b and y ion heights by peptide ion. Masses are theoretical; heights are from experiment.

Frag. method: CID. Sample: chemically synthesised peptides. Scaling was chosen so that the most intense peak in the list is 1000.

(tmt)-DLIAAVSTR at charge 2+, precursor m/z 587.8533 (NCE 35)
```
175.119; 90 = y1
267.156; 20 = y5++
276.167; 50 = y2
345.197; 610 = b1
363.199; 70 = y3
458.281; 420 = b2
462.267; 70 = y4
533.304; 170 = y5
571.365; 470 = b3
604.341; 480 = y6
642.402; 510 = b4
713.440; 1000 = b5
717.425; 550 = y7
812.508; 760 = b6
830.509; 740 = y8
899.540; 250 = b7
1000.588; 60 = b8
```

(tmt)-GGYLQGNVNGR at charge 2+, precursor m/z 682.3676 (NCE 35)
```
232.140; 40 = y2
287.192; 130 = b1
344.213; 190 = b2
346.183; 90 = y3
429.233; 20 = y8++
445.252; 140 = y4
507.276; 920 = b3
539.275; 30 = y10++
559.295; 100 = y5
616.316; 670 = y6
620.361; 970 = b4
744.375; 490 = y7
748.419; 1000 = b5
805.441; 280 = b6
857.459; 500 = y8
919.484; 780 = b7
1018.552; 570 = b8
1020.522; 200 = y9
1077.544; 230 = y10
1132.595; 270 = b9
1189.616; 380 = b10
```

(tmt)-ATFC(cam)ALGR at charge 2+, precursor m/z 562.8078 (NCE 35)
```
175.119; 140 = y1
232.140; 70 = y2
301.207; 250 = b1
345.224; 190 = y3
402.255; 230 = b2
416.262; 100 = y4
549.323; 250 = b3
576.292; 100 = y5
709.354; 360 = b4
723.361; 270 = y6
780.391; 1000 = b5
824.408; 730 = y7
893.475; 720 = b6
950.497; 510 = b7
```

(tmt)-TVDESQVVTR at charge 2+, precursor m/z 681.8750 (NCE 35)
```
276.167; 30 = y2
331.218; 150 = b1
345.201; 20 = y6++
375.235; 30 = y3
430.286; 80 = b2
474.303; 40 = y4
545.313; 1000 = b3
602.362; 30 = y5
674.356; 470 = b4
689.394; 220 = y6
761.388; 50 = b5
818.437; 1000 = y7
889.446; 230 = b6
933.464; 190 = y8
988.515; 240 = b7
1032.532; 200 = y9
1087.583; 160 = b8
1188.631; 130 = b9
```

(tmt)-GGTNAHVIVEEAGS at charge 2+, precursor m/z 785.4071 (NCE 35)
```
433.738; 270 = b7++
490.280; 320 = b8++
492.194; 30 = y5
539.814; 360 = b9++
559.304; 30 = b4
591.262; 40 = y6
604.335; 400 = b10++
630.341; 80 = b5
668.857; 900 = b11++
704.346; 1000 = y7
732.886; 610 = b13++
767.400; 150 = b6
866.468; 260 = b7
940.473; 20 = y9
979.552; 220 = b8
1078.621; 140 = b9
1207.663; 30 = b10
```

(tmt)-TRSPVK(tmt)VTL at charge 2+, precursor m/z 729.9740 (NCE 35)
```
331.218; 40 = b1
443.302; 10 = y6++
486.818; 20 = y7++
487.319; 180 = b2
564.369; 850 = b6++
564.869; 300 = y8++
574.351; 70 = b3
613.903; 1000 = b7++
664.427; 570 = b8++
671.404; 30 = b4
689.476; 150 = y4
770.472; 90 = b5
788.544; 20 = y5
885.597; 320 = y6
972.629; 370 = y7
1127.730; 20 = b6
1128.730; 40 = y8
1226.798; 20 = b7
```

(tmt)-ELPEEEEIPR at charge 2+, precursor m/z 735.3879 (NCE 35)
```
272.172; 90 = y2
359.213; 530 = b1
385.256; 310 = y3
386.695; 30 = y6++
472.297; 500 = b2
514.298; 310 = y4
556.285; 10 = y9++
569.350; 30 = b3
643.341; 310 = y5
698.392; 270 = b4
772.384; 260 = y6
827.435; 330 = b5
901.426; 40 = y7
956.477; 330 = b6
998.479; 1000 = y8
1085.520; 590 = b7
1111.563; 310 = y9
1198.604; 320 = b8
1295.657; 40 = b9
```

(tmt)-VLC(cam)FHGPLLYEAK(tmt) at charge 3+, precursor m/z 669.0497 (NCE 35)
```
329.239; 30 = b1
376.276; 160 = y1
442.323; 20 = b2
443.744; 170 = b5++
447.313; 350 = y2
472.255; 350 = b6++
520.781; 100 = b7++
531.823; 100 = y7++
560.334; 60 = y8++
576.355; 470 = y3
577.323; 1000 = b8++
602.353; 90 = b3
628.864; 70 = y9++
633.865; 580 = b9++
702.398; 10 = y10++
715.397; 360 = b10++
739.419; 800 = y4
749.422; 170 = b4
779.918; 430 = b11++
782.413; 20 = y11++
815.437; 90 = b12++
838.955; 40 = y12++
852.503; 250 = y5
886.481; 310 = b5
943.502; 130 = b6
965.587; 30 = y6
1062.640; 130 = y7
1119.661; 120 = y8
```

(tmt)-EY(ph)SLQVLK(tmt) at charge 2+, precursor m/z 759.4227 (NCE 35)
```
359.213; 150 = b1
376.276; 1000 = y1
489.360; 520 = y2
580.320; 20 = y7++
588.428; 400 = y3
602.242; 260 = b2
689.274; 150 = b3
716.487; 370 = y4
802.359; 220 = b4
829.571; 170 = y5
916.603; 200 = y6
930.417; 420 = b5
1029.486; 520 = b6
1142.570; 710 = b7
1159.633; 190 = y7
```

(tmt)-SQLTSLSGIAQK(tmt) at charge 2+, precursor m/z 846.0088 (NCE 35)
```
317.202; 150 = b1
376.276; 490 = y1
416.758; 100 = y6++
445.261; 520 = b2
504.334; 430 = y2
558.345; 500 = b3
575.371; 1000 = y3
659.393; 480 = b4
688.456; 150 = y4
745.477; 820 = y5
746.425; 720 = b5
832.509; 900 = y6
859.509; 400 = b6
945.593; 380 = y7
946.541; 650 = b7
1003.562; 370 = b8
1032.625; 770 = y8
1116.646; 760 = b9
1133.673; 870 = y9
1187.683; 400 = b10
1246.757; 320 = y10
1315.742; 330 = b11
1374.815; 150 = y11
```